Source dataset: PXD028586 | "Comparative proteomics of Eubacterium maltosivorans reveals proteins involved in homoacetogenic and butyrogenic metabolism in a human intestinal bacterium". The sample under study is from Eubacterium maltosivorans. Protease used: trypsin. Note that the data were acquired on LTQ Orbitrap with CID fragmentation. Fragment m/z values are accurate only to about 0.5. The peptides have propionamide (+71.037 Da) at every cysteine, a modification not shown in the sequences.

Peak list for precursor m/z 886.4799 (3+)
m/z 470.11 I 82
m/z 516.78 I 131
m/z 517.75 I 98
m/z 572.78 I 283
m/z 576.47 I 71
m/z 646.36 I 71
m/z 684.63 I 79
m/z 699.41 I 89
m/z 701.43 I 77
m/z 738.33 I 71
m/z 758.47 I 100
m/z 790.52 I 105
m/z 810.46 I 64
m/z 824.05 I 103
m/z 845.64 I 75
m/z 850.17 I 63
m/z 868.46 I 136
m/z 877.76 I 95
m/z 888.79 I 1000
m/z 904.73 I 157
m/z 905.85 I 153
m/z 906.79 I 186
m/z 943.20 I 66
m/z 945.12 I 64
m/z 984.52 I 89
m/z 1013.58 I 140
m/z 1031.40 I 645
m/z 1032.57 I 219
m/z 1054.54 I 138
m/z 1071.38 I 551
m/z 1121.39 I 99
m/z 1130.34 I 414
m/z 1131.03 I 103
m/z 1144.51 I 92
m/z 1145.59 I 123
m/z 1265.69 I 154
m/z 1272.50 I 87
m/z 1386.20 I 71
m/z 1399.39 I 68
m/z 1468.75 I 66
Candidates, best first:
  MGTKVTIVEALEQILPNEDKDVSK (prob. 90%)
Modifications: none | Elemental formula: C115H197N29O40S | Monoisotopic mass: 2656.3993 Da | Mass error: +7.0 ppm | Bond coverage: 8 of 23 | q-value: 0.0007 | Species: Eubacterium maltosivorans | Observed mass: 2656.418 Da | Order not fixed by the main ion series: M1-G2, T3-V5, T6-E9, A10-E12, Q13-I14, P16-E18, K20-K24
Ion assignments:
y9 1031.40
y19^2 1071.38
y10^2 or b11^2 572.78
y9 M+1 1032.57
b10-NH3 or y9-H2O 1013.58
y22^3 824.05
y10 1144.51
b18^2 984.52
b12 1272.50
y5 576.47
y15^2 850.17